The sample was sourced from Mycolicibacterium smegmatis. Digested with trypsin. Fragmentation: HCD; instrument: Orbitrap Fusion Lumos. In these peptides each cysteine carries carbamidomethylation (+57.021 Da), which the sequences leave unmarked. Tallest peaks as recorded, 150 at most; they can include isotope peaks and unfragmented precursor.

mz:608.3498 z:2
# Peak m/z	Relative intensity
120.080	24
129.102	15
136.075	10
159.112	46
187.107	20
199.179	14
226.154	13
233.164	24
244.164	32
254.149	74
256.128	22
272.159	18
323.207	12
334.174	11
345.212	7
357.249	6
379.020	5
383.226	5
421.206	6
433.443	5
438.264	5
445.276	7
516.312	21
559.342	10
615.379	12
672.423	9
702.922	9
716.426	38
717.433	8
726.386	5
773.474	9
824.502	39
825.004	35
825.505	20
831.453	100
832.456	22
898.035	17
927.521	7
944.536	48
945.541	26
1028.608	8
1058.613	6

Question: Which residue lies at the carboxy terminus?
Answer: Lysine [K].

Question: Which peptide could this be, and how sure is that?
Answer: ASIIDTVANLAK - 99%

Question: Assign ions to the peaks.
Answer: 831.453 -> y8, 254.149 -> b3-H2O, 944.536 -> y9, 716.426 -> y7, 244.164 -> a3, 945.541 -> y9 13C, 832.456 -> y8 13C, 516.312 -> y5, 272.159 -> b3, 129.102 -> y1-H2O, 615.379 -> y6, 717.433 -> y7 13C, 445.276 -> y4

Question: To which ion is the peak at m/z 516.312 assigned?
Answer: m/z 516.312, ion y5, the last 5 residues (ANLAK), charge 1+.